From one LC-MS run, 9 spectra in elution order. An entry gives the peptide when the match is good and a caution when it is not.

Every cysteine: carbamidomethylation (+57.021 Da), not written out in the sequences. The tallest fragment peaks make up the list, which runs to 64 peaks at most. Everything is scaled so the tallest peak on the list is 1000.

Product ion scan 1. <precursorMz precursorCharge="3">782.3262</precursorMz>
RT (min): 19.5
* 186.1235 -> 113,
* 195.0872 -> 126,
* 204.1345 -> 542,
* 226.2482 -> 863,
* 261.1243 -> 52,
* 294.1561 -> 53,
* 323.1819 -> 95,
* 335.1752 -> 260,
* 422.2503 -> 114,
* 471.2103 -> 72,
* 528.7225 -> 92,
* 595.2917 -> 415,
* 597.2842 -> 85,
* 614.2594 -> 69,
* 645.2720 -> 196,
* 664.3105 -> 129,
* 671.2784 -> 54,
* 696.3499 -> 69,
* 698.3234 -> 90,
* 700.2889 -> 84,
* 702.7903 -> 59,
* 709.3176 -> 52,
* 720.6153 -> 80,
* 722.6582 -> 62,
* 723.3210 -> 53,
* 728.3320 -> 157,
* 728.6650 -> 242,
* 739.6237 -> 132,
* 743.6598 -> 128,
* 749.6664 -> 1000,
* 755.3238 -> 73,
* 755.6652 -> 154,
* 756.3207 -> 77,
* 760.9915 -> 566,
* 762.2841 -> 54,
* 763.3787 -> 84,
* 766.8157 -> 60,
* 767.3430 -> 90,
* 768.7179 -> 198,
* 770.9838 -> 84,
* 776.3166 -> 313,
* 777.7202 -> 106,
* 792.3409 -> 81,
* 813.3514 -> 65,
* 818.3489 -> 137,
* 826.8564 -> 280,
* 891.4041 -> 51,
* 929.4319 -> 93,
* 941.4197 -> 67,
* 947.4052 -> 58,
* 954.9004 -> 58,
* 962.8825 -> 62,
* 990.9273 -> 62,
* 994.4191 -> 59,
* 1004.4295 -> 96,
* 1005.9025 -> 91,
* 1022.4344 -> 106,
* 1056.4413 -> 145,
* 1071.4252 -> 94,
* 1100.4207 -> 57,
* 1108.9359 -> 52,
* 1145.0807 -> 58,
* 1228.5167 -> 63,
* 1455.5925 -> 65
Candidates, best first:
#1 KGHVEM(ox)DQDGNNGGKS(ph)PYMGK | 0.99
Share of listed intensity explained: 62%
Fragment assignments: [(186.1235, "b2"), (195.0872, "internal-GH"), (204.1345, "y2"), (261.1243, "internal-PY"), (294.1561, "internal-GHV"), (323.1819, "b3"), (335.1752, "y3"), (422.2503, "b4"), (471.2103, "b8 2+"), (528.7225, "b9 2+"), (595.2917, "y5"), (614.2594, "b11 2+"), (645.2720, "y12 2+"), (664.3105, "y6-H3PO4"), (671.2784, "b12 2+"), (698.3234, "b6"), (702.7903, "y13 2+"), (749.6664, "precursor-H3PO4 3+"), (760.9915, "precursor-CH4SO 3+"), (762.2841, "y6"), (766.8157, "y14 2+"), (776.3166, "precursor-H2O 3+"), (792.3409, "b15 2+"), (813.3514, "b7"), (826.8564, "b16-H3PO4 2+"), (941.4197, "b8"), (947.4052, "y8"), (1004.4295, "y9"), (1005.9025, "b18 2+"), (1022.4344, "b19-H3PO4 2+"), (1056.4413, "b9"), (1071.4252, "b19 2+"), (1100.4207, "y20-NH3 2+"), (1108.9359, "y20 2+"), (1455.5925, "b14")]

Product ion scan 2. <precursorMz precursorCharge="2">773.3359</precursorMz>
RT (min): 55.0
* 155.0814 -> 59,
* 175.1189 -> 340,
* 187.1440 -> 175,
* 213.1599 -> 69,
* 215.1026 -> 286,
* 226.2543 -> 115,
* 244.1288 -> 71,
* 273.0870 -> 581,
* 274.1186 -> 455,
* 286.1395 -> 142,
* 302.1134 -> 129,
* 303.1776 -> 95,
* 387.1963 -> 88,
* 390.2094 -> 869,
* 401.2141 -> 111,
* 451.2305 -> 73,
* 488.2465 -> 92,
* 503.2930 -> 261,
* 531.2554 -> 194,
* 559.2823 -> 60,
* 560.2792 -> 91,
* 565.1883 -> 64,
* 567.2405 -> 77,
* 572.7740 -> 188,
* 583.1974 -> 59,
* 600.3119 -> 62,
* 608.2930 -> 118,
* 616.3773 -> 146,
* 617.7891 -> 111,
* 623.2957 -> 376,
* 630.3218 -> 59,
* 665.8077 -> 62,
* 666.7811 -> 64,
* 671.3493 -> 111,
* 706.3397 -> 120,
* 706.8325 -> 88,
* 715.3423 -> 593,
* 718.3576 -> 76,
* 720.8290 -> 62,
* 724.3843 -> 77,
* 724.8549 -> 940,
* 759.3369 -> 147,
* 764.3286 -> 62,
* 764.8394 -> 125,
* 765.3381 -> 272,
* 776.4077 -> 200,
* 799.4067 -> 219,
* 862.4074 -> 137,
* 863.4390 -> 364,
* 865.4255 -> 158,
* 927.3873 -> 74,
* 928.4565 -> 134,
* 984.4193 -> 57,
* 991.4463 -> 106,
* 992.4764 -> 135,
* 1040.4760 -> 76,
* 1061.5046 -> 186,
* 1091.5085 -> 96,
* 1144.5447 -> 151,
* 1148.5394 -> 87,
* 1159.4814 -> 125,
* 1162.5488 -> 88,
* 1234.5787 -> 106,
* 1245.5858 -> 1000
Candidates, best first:
#1 VDATS(ph)ESCLISQR | 0.99
Share of listed intensity explained: 29%
Fragment assignments: [(175.1189, "y1"), (215.1026, "b2"), (286.1395, "b3"), (303.1776, "y2"), (390.2094, "y3"), (503.2930, "y4"), (531.2554, "y9-H3PO4 2+"), (616.3773, "y5"), (764.3286, "precursor-H2O 2+"), (776.4077, "y6"), (863.4390, "y7"), (992.4764, "y8"), (1061.5046, "y9-H3PO4"), (1159.4814, "y9"), (1162.5488, "y10-H3PO4")]

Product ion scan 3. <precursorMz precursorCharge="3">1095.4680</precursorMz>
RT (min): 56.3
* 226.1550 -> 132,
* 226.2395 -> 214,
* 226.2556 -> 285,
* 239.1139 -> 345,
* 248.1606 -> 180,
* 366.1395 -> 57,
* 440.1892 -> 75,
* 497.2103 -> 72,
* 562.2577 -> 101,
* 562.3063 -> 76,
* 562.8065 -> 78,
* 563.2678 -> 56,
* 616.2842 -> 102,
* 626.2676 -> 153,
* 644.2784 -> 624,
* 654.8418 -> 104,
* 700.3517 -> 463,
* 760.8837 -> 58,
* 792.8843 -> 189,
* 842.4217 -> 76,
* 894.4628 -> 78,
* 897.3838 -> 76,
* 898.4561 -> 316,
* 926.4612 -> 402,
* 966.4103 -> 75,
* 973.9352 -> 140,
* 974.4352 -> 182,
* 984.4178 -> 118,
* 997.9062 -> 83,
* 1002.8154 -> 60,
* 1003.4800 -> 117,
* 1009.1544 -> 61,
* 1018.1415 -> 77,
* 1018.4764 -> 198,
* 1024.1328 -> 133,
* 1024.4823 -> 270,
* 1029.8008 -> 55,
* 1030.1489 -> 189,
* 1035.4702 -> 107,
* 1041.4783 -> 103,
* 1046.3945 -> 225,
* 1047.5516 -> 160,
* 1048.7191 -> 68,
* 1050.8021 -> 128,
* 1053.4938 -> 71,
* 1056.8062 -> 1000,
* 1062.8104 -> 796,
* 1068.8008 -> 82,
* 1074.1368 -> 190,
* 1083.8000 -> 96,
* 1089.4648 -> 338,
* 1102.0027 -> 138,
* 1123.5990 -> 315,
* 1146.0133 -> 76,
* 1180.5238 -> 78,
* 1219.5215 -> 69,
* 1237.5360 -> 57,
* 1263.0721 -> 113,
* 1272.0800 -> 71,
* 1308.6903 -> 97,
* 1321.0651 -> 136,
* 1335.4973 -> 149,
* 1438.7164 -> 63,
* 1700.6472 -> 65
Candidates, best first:
#1 HTSNGFPSSS(ph)PSS(ph)PAVM(ox)EGQPKPTPPEETK | 0.45
#2 HTSNGFPSS(ph)SPSS(ph)PAVM(ox)EGQPKPTPPEETK | 0.15
#3 HTSNGFPS(ph)SSPSS(ph)PAVM(ox)EGQPKPTPPEETK | 0.10
#4 HTSNGFPSSS(ph)PS(ph)SPAVM(ox)EGQPKPTPPEETK | 0.10
#5 none of these | 0.20
Fragment assignments (first sequence): [(226.1550, "internal-PK"), (239.1139, "b2"), (248.1606, "y2"), (440.1892, "b4"), (497.2103, "b5"), (562.3063, "y10 2+"), (562.8065, "y10 2+ isotope"), (616.2842, "a6"), (626.2676, "b6-H2O"), (644.2784, "b6"), (654.8418, "y12 2+"), (700.3517, "y6"), (760.8837, "y14-CH4SO 2+"), (792.8843, "y14 2+"), (842.4217, "y15 2+"), (894.4628, "y17-CH4SO 2+"), (897.3838, "b9-H2O"), (898.4561, "y8"), (926.4612, "y17 2+"), (984.4178, "b10-H3PO4"), (1062.8104, "precursor-H3PO4 3+"), (1074.1368, "precursor-CH4SO 3+"), (1089.4648, "precursor-H2O 3+"), (1102.0027, "y20 2+"), (1123.5990, "y10"), (1272.0800, "y24-H3PO4 2+"), (1308.6903, "y12"), (1321.0651, "y24 2+"), (1335.4973, "b13-H3PO4"), (1700.6472, "b16")]

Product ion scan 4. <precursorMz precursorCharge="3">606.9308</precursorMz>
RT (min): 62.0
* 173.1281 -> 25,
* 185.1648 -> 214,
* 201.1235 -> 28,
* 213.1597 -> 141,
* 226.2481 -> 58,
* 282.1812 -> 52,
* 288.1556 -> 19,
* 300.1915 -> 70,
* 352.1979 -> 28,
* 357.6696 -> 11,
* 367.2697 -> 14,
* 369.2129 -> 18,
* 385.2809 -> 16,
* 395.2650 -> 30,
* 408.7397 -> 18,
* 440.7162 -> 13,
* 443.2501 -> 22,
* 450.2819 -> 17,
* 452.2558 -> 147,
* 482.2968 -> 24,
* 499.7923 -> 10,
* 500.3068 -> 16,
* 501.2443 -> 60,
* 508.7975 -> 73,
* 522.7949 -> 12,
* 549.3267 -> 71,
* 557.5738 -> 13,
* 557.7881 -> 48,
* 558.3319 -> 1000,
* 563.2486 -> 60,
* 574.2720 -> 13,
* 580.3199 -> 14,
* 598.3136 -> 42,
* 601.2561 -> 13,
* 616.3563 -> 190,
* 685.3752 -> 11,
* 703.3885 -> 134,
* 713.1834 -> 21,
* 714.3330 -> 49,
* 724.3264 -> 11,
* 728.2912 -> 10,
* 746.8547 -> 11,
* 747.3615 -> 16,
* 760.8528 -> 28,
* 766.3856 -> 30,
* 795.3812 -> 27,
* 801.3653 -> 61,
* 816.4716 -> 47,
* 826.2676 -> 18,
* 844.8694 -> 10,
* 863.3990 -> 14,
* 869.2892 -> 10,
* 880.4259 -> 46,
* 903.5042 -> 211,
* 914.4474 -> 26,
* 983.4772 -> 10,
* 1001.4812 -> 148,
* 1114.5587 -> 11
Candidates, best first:
#1 MPS(ph)DSDILNGEYNKR | 0.55
#2 MPSDS(ph)DILNGEYNKR | 0.35
Fragment assignments (first sequence): [(440.7162, "y7 2+"), (563.2486, "y14 3+"), (574.2720, "precursor-H3PO4 3+"), (580.3199, "y4"), (601.2561, "precursor-NH3 3+"), (713.1834, "b6"), (728.2912, "b7-H3PO4"), (746.8547, "y13-H3PO4 2+"), (747.3615, "y13-H3PO4 2+ isotope"), (766.3856, "y6"), (795.3812, "y14-H3PO4 2+"), (826.2676, "b7"), (863.3990, "y7-NH3"), (880.4259, "y7")]

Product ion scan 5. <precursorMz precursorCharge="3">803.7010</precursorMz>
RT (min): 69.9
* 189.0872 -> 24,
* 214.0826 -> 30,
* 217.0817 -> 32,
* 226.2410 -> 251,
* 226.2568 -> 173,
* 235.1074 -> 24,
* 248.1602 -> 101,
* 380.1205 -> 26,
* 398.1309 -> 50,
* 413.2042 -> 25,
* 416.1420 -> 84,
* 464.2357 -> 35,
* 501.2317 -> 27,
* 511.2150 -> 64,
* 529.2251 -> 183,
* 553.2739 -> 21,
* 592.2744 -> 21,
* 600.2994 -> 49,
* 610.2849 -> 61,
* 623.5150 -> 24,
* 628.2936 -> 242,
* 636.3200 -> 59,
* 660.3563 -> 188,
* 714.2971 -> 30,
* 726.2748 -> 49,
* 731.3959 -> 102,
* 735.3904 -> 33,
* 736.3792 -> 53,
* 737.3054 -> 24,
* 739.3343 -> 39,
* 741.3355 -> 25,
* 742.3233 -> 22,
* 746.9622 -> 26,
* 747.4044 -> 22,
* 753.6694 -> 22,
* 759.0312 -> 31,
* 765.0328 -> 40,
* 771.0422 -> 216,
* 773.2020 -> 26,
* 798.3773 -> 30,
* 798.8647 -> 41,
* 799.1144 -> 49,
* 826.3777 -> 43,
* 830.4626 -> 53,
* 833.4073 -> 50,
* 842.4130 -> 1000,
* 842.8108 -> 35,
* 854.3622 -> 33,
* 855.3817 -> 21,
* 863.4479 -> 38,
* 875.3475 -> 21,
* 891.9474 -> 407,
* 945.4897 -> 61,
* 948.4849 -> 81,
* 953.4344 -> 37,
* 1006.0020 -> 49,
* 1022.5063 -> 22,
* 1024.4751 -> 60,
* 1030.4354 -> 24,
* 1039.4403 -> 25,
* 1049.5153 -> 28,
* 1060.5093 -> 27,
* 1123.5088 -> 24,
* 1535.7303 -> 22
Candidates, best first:
#1 GS(ph)SSDIVPDRSPADDVAPVTDTK | 0.50
#2 GSS(ph)SDIVPDRSPADDVAPVTDTK | 0.45
#3 GSSS(ph)DIVPDRSPADDVAPVTDTK | 0.05
Fragment assignments (first sequence): [(189.0872, "internal-TD-CO"), (214.0826, "b3-H3PO4"), (217.0817, "internal-TD"), (248.1602, "y2"), (413.2042, "internal-PVTD"), (416.1420, "b5-H3PO4"), (464.2357, "y4"), (529.2251, "b6-H3PO4"), (553.2739, "internal-PDRSP"), (628.2936, "b7-H3PO4"), (660.3563, "y6"), (726.2748, "b7"), (731.3959, "y7"), (736.3792, "y14 2+"), (741.3355, "b15-H3PO4 2+"), (771.0422, "precursor-H3PO4 3+"), (826.3777, "b17-H3PO4 2+"), (830.4626, "y8"), (833.4073, "y16-H2O 2+"), (842.4130, "y16 2+"), (891.9474, "y17 2+"), (945.4897, "y9"), (948.4849, "y18 2+"), (1006.0020, "y19 2+"), (1049.5153, "y20 2+"), (1060.5093, "y10")]

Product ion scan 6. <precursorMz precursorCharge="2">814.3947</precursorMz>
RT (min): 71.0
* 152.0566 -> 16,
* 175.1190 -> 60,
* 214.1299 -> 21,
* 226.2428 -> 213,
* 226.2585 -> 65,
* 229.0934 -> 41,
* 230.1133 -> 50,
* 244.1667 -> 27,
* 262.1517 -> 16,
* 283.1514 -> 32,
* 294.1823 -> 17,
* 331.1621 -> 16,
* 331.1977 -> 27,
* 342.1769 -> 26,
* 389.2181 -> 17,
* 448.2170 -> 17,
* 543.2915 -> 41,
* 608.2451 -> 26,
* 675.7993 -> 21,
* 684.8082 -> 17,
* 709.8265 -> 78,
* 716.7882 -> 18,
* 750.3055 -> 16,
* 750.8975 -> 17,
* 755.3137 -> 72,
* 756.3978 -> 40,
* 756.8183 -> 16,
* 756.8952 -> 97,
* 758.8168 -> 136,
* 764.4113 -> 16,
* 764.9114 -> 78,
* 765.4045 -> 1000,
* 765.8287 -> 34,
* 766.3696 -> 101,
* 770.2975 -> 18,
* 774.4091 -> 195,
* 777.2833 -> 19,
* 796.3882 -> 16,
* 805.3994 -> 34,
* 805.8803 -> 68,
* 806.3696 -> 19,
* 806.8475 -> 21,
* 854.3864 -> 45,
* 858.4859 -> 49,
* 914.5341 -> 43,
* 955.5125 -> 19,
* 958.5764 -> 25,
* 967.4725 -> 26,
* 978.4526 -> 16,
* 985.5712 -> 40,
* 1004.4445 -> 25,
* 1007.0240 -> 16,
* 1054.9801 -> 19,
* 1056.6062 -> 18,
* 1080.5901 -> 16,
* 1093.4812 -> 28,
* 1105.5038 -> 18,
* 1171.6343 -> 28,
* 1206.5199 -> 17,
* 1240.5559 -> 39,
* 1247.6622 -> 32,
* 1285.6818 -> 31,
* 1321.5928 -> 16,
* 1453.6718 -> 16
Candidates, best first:
#1 RGS(ph)FQNPSVMAVVR | 0.90
Share of listed intensity explained: 37%
Fragment assignments: [(175.1190, "y1"), (214.1299, "b2"), (283.1514, "b3-H3PO4"), (765.4045, "precursor-H3PO4 2+"), (770.2975, "b6"), (805.8803, "precursor-NH3 2+"), (858.4859, "y8"), (1247.6622, "y11"), (1453.6718, "b13")]

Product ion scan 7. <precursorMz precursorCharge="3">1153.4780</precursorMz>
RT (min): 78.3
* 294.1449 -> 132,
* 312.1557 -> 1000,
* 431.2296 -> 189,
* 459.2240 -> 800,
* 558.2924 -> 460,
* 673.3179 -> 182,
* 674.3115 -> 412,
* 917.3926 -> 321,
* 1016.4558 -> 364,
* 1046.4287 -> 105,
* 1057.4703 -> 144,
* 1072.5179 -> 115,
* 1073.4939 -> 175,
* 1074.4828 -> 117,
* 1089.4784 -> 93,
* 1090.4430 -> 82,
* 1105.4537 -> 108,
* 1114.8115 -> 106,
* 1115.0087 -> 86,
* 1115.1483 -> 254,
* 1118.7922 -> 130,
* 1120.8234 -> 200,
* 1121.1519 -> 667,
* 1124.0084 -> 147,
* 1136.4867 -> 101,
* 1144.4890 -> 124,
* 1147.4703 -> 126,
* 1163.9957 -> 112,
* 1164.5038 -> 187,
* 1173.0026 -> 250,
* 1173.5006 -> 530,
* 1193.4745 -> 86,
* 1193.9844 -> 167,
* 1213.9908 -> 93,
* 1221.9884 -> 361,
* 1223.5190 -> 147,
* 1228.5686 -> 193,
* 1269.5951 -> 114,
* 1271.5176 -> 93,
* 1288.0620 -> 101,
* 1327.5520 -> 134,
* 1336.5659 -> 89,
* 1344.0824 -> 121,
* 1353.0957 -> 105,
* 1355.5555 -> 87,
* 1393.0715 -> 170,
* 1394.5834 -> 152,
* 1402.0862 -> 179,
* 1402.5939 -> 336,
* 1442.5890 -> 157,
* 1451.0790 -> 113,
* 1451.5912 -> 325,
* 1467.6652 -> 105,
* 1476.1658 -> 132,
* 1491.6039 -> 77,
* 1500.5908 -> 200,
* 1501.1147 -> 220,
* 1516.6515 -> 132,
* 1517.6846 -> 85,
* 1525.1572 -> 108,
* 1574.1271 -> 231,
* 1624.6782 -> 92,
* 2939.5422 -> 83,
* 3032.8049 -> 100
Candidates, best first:
#1 DPVFVDDEVGPVGS(ph)THGQTDSS(ph)NRQPANQASS | 0.20
#2 DPVFVDDEVGPVGS(ph)THGQTDS(ph)SNRQPANQASS | 0.15
#3 DPVFVDDEVGPVGSTHGQT(ph)DSS(ph)NRQPANQASS | 0.15
#4 DPVFVDDEVGPVGST(ph)HGQTDSS(ph)NRQPANQASS | 0.15
#5 none of these | 0.35
Fragment assignments (first sequence): [(294.1449, "b3-H2O"), (312.1557, "b3"), (431.2296, "a4"), (459.2240, "b4"), (558.2924, "b5"), (673.3179, "b6"), (674.3115, "y7"), (917.3926, "b8"), (1016.4558, "b9"), (1046.4287, "y20-H3PO4 2+"), (1072.5179, "y10"), (1073.4939, "b10"), (1120.8234, "precursor-H3PO4 3+"), (1121.1519, "precursor-H3PO4 3+ isotope"), (1144.4890, "y22-H3PO4 2+"), (1147.4703, "precursor-H2O 3+"), (1173.0026, "y23-H3PO4 2+"), (1173.5006, "y23-H3PO4 2+ isotope"), (1193.4745, "y22 2+"), (1193.9844, "y22 2+ isotope"), (1221.9884, "y23 2+"), (1228.5686, "y12-H3PO4"), (1269.5951, "b12"), (1271.5176, "y24 2+"), (1327.5520, "y25-NH3 2+"), (1344.0824, "b25-H3PO4 2+"), (1393.0715, "b25 2+"), (1402.0862, "y27-H3PO4 2+"), (1402.5939, "y27-H3PO4 2+ isotope"), (1451.0790, "y27 2+"), (1451.5912, "y28-H3PO4 2+"), (1491.6039, "y28-H2O 2+"), (1500.5908, "y28 2+"), (1525.1572, "y29-H3PO4 2+"), (1574.1271, "y29 2+"), (1624.6782, "b30-H2O 2+")]

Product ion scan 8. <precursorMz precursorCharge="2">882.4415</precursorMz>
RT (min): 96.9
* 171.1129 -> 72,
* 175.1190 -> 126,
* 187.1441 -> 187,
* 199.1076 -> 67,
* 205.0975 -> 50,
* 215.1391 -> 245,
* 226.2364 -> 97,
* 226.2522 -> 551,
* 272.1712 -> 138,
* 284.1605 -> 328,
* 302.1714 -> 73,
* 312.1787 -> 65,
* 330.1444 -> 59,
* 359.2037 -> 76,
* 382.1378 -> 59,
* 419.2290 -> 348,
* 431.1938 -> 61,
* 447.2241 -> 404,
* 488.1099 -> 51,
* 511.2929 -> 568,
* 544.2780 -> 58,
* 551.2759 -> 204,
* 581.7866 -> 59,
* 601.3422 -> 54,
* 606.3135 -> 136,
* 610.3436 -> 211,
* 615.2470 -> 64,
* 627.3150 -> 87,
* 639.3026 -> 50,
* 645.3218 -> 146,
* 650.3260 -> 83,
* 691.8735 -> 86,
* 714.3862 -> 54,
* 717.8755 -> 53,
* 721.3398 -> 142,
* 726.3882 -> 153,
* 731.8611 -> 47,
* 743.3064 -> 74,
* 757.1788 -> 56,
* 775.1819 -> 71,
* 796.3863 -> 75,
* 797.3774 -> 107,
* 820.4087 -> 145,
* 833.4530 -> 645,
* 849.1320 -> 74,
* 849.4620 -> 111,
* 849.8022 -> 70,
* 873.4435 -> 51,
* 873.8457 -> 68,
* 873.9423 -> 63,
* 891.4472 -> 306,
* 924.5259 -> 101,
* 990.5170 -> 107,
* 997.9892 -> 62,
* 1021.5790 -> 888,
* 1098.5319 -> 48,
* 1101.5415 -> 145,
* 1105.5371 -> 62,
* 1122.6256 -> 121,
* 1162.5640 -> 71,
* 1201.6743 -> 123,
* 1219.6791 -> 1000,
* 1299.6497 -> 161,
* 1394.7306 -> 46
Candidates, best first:
#1 TLS(ph)YPTPPLNLQSPR | 0.99
Share of listed intensity explained: 59%
Fragment assignments: [(171.1129, "internal-PT-CO"), (175.1190, "y1"), (187.1441, "a2"), (199.1076, "internal-PT"), (215.1391, "b2"), (272.1712, "y2"), (284.1605, "b3-H3PO4"), (359.2037, "y3"), (382.1378, "b3"), (447.2241, "b4-H3PO4"), (511.2929, "y9 2+"), (544.2780, "b5-H3PO4"), (601.3422, "y11-H2O 2+"), (610.3436, "y11 2+"), (645.3218, "b6-H3PO4"), (691.8735, "y12 2+"), (714.3862, "y6"), (726.3882, "y13-H3PO4 2+"), (743.3064, "b6"), (833.4530, "precursor-H3PO4 2+"), (924.5259, "y8"), (1021.5790, "y9"), (1122.6256, "y10"), (1201.6743, "y11-H2O"), (1219.6791, "y11"), (1394.7306, "b13-H3PO4")]

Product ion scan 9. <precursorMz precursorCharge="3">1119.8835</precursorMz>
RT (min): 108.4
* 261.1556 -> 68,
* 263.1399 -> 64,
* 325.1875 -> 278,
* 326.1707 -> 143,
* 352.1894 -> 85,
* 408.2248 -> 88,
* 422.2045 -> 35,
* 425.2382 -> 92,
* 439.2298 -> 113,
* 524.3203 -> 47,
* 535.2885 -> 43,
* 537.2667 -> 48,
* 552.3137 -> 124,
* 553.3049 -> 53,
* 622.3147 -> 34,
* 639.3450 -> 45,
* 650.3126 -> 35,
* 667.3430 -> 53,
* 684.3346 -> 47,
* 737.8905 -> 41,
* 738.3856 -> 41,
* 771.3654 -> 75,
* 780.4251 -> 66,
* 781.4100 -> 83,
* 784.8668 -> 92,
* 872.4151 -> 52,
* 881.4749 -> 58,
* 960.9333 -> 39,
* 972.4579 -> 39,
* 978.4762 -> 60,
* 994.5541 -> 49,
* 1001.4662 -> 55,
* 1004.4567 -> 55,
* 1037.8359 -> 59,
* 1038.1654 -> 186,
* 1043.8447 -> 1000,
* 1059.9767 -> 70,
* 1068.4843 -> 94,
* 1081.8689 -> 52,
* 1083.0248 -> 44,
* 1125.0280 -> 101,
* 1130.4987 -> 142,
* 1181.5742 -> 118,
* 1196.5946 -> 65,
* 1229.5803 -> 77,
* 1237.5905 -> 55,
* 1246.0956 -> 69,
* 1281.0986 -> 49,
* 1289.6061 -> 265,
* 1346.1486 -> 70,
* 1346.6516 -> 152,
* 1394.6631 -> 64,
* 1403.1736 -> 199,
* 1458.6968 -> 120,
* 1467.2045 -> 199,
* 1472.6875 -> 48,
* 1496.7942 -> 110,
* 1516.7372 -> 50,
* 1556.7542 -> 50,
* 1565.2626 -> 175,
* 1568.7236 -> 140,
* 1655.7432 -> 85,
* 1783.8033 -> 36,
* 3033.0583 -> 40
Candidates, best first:
#1 DLPVQNLSELIQSHQSPNQVEETSFEFNK | 0.99
Share of listed intensity explained: 80%
Fragment assignments: [(261.1556, "y2"), (325.1875, "internal-PVQ"), (326.1707, "b3"), (408.2248, "y3"), (425.2382, "b4"), (439.2298, "internal-PVQN"), (535.2885, "b5-H2O"), (537.2667, "y4"), (552.3137, "internal-PVQNL"), (553.3049, "b5"), (639.3450, "a6"), (650.3126, "b6-NH3"), (667.3430, "b6"), (684.3346, "y5"), (771.3654, "y6"), (780.4251, "b7"), (784.8668, "y13 2+"), (872.4151, "y7"), (960.9333, "y16 2+"), (1001.4662, "y8"), (1004.4567, "y17 2+"), (1043.8447, "y27 3+"), (1059.9767, "y18-NH3 2+"), (1068.4843, "y18 2+"), (1125.0280, "y19 2+"), (1130.4987, "y9"), (1181.5742, "y20 2+"), (1229.5803, "y10"), (1237.5905, "y21-NH3 2+"), (1246.0956, "y21 2+"), (1281.0986, "y22-NH3 2+"), (1289.6061, "y22 2+"), (1346.1486, "y23 2+"), (1346.6516, "y23 2+ isotope"), (1394.6631, "y24-NH3 2+"), (1403.1736, "y24 2+"), (1458.6968, "y25-NH3 2+"), (1467.2045, "y25 2+"), (1516.7372, "y26 2+"), (1556.7542, "y27-NH3 2+"), (1565.2626, "y27 2+"), (1568.7236, "y13"), (1655.7432, "y14"), (1783.8033, "y15")]

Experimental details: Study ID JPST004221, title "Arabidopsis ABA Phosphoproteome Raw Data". organism=Arabidopsis thaliana. Conditions of this sample: strain: Col-0; genotype: wild type; material: root; treatment: abscisic acid (ABA); dose: 50 µM; time: 0 min; extract: phosphopeptide enrichment (HAMMOC). Protease used: trypsin. The measurements used Q Exactive as the mass spectrometer and HCD for fragmentation.